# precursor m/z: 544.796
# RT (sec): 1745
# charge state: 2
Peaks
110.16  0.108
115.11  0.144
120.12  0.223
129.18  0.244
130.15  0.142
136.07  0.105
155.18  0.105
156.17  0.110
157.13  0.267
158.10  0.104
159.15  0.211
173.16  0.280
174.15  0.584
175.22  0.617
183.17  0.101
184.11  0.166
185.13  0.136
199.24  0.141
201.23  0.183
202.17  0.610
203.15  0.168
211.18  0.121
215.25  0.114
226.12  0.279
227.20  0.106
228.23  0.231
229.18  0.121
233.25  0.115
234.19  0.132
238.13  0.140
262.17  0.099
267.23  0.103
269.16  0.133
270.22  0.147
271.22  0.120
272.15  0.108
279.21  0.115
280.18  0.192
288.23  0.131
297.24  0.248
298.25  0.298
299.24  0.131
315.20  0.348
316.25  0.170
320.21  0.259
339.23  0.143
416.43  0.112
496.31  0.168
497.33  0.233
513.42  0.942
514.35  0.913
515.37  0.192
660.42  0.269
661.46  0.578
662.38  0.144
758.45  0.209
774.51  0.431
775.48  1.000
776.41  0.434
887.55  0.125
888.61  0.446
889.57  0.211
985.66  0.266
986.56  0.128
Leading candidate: NSLNFPQIR - very strong, 99%
Modified residues: none | Chemical formula: C48H77N15O14 | Cleavages seen: 7 of 8 | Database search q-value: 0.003 | Species: Apis mellifera | Observed mass: 1087.577 Da | Cleavage: one end was not made by the enzyme
Fragment matches:
mz,ion
175.22,y1
288.23,y2
416.43,y3
513.42,y4
660.42,y5
774.51,y6
887.55,y7
202.17,b2
315.20,b3
270.22,y2-H2O
496.31,y4-NH3
184.11,b2-H2O
297.24,b3-H2O
298.25,b3-NH3
174.15,a2
120.12,Imm-F

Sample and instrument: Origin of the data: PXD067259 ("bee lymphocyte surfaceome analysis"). The sample was obtained from Apis mellifera. Recorded for this sample: material: hemocytes; extract: cell-surface tryptic shaving peptides. The enzyme used for digestion was trypsin. Mass spectrometer Orbitrap Exploris 240, fragmentation HCD. The fragment scans are low resolution (about ±0.5 m/z).